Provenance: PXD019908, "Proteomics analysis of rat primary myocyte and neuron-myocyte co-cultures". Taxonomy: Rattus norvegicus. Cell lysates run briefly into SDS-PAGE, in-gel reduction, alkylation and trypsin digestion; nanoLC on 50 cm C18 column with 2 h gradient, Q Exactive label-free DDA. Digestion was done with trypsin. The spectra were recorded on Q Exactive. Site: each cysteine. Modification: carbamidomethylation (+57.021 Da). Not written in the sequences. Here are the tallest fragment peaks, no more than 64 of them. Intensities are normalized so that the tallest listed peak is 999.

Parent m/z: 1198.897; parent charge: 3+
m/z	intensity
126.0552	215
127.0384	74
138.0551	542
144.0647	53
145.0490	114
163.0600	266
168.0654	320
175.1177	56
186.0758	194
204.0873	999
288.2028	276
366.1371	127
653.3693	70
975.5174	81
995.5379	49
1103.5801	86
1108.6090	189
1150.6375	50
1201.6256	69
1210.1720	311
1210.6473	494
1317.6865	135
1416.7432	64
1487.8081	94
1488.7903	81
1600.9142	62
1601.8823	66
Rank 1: N[Glycan:HexNAc2Hex6]LSTSIIAVTIQGGAHHLDLR (probable)
Mods: an N-glycan of composition HexNAc2Hex6 on N1
Formula: C148H248N32O70
Bond coverage: 9 of 20
Protein: Dipeptidyl peptidase 2 (Dpp7, Q9EPB1)
Protein positions: 438-458
Organism: Rattus norvegicus
Measured neutral mass: 3593.669 Da
Stretches of unproven order: N1-I6, T10-I11, G13-H16, H17-D19
Fragment matches:
126.0552	215	?
127.0384	74	?
138.0551	542	ox HexNAc fragment
144.0647	53	ox HexNAc fragment
145.0490	114	?
163.0600	266	?
168.0654	320	ox HexNAc-2H2O
175.1177	56	y1
186.0758	194	ox HexNAc-H2O
204.0873	999	ox HexNAc
288.2028	276	y2
366.1371	127	ox HexHexNAc
653.3693	70	y5
975.5174	81	y9
995.5379	49	?
1103.5801	86	y10
1108.6090	189	Y0++
1150.6375	50	?
1201.6256	69	?
1210.1720	311	Y1++
1210.6473	494	?
1317.6865	135	y12
1416.7432	64	y13
1487.8081	94	y14
1488.7903	81	?
1600.9142	62	y15
1601.8823	66	?